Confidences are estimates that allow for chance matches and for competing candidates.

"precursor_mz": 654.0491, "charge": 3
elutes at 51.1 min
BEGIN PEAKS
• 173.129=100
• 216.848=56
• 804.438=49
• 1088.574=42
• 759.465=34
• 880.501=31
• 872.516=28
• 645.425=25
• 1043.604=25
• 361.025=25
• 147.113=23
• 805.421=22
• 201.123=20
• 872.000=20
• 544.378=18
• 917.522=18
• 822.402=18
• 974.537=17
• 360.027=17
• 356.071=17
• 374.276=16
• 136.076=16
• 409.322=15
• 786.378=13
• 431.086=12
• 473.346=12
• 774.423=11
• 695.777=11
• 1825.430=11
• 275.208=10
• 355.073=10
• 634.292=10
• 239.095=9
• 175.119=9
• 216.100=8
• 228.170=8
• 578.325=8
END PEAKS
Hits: {"SINSRVFIGNLNTAVVKK": "very strong"}
PTMs: none | Molecular formula: C87H150N26O25 | Theoretical neutral mass: 1959.1265 Da | Error: -0.5 ppm | Intensity explained: 59% | Bonds covered: 12 of 17 | Protein: RNA-binding protein Raly (Raly, Q64012) | Residues: 18-35 | Protein's organism: Mus musculus | Precursor neutral mass: 1959.125 Da | Stretches of unproven order: S1-I2, N3-F7
What each peak is:
y1+ +K 147.11
y2+ +K 275.21
y3+ +V 374.28
y4+ +V 473.35
y5+ +A 544.38
y6+ +T 645.43
y7+ +N 759.47
y10+ +GNL 1043.60
y16++ 880.50
b2+ +SI 201.12
b7+ 804.44
b8+ +I 917.52
b9+ +G 974.54
b10+ +N 1088.57
y16-NH3++ 872.00
a2+ 173.13
internal VK 228.17

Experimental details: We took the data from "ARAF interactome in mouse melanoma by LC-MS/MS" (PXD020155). Sample species: Mus musculus. The peptides come from proteins digested with trypsin. The fragmentation method was HCD, and the measurements were made on Q Exactive HF-X.